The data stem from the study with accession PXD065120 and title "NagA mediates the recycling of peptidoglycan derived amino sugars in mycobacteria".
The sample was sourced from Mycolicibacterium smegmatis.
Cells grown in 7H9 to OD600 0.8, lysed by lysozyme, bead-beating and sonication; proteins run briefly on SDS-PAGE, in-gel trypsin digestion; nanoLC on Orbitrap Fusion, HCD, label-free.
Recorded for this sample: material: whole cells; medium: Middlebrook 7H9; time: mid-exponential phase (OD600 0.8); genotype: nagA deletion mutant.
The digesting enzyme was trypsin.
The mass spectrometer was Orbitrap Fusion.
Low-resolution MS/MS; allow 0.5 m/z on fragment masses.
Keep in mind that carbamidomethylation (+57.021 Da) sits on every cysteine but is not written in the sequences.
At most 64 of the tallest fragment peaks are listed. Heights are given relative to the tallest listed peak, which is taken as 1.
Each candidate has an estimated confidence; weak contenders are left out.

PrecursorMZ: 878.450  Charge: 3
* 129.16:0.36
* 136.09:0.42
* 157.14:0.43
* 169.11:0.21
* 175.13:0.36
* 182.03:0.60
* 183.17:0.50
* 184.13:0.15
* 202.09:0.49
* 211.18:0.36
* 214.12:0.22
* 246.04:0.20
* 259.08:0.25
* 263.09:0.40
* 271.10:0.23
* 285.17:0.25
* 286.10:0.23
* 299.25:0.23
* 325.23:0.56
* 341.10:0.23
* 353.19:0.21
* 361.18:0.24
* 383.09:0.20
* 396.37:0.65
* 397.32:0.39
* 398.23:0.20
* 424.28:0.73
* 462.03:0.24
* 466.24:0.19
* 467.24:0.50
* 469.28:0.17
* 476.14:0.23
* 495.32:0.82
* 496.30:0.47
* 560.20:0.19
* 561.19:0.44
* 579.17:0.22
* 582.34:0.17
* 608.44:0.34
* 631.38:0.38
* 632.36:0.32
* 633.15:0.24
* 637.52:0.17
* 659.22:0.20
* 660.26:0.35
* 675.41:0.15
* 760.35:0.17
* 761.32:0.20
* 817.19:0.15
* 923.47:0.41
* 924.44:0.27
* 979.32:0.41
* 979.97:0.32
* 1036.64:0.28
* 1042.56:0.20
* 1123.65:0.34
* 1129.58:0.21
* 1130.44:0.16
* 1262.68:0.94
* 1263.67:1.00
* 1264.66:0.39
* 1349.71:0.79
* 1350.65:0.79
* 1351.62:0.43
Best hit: GVNSGYVPLGGVAISPEIYETFAHR, secure, 99%
Modifications: none | Monoisotopic mass: 2632.3286 Da | Bonds covered: 11 of 24 | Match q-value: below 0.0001 | Source protein: Adenosylmethionine--8-amino-7-oxononanoate transaminase (MSMEG_2450, A0QV52) | Location: 294-318 | Neutral mass: 2632.328 Da | Stretches of unproven order: G1-V2, S4-V7, P8-G11, V12-I14, P16-E17, T21-H24
Interpreted peaks:
y1 +R: 175.13
y5: 631.38
y6 +E: 760.35
y7 +Y: 923.47
y8 +I: 1036.64
y10 +PE: 1262.68
y11 +S: 1349.71
y11 2+: 675.41
y14 2+ +VAI: 817.19
y18 2+: 979.32
b2 +GV: 157.14
b3 +N: 271.10
y21-H2O 2+: 1129.58
b4-NH3: 341.10
b6-H2O: 560.20
a2: 129.16
immonium Y: 136.09
y7 isotope: 924.44
y11 isotope: 1350.65